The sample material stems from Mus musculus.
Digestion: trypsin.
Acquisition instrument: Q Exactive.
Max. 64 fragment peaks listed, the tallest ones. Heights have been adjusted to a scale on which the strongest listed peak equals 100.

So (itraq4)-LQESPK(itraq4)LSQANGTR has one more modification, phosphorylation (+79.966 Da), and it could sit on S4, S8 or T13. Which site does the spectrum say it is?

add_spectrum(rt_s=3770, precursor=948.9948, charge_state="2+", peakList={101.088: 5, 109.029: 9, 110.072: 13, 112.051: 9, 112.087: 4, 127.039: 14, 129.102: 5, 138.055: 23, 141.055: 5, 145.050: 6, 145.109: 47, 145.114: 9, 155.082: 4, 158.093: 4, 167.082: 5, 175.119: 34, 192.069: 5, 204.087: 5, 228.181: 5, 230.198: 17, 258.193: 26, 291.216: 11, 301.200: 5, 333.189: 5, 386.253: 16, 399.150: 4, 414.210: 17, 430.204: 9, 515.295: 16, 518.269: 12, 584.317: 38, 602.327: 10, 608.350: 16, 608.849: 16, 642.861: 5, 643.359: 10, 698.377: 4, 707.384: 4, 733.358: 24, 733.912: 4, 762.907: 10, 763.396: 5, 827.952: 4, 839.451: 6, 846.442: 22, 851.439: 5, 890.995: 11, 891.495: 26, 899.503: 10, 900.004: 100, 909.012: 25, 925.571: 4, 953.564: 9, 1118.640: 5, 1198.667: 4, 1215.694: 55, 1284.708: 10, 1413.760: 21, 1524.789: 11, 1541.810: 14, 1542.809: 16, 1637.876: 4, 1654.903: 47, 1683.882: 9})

When tested against y7 at 733.358, y8 at 846.442 and y10 at 1215.694, the placement at S4 holds and the placement at S8 does not. Take y7 at 733.358, y8 at 846.442 and y10 at 1215.694: this evidence fits S4 and not T13. The modified residue is S4: (itraq4)-LQES(ph)PK(itraq4)LSQANGTR.

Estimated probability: 0.99
Peak identities:
ion	m/z
y1	175.119
y3	333.189
y5	518.269
y7	733.358
y8	846.442
y9	1118.640
y10	1215.694
y10(2+)	608.350
b1	258.193
b2	386.253
b3	515.295
y1-NH3	158.093
y4-NH3	430.204
y10-NH3	1198.667
y11-H3PO4	1284.708
y11-H3PO4(2+)	642.861
y12-H3PO4	1413.760
y12-H3PO4(2+)	707.384
y13-H3PO4	1541.810
b4-H3PO4	584.317
b6-H3PO4	953.564
b11-H3PO4(2+)	733.912
a1	230.198
precursor-H3PO4(2+)	900.004
R-NH3 immonium	112.087
whole tag	145.109
y10(2+) isotope	608.849
y13-H3PO4 isotope	1542.809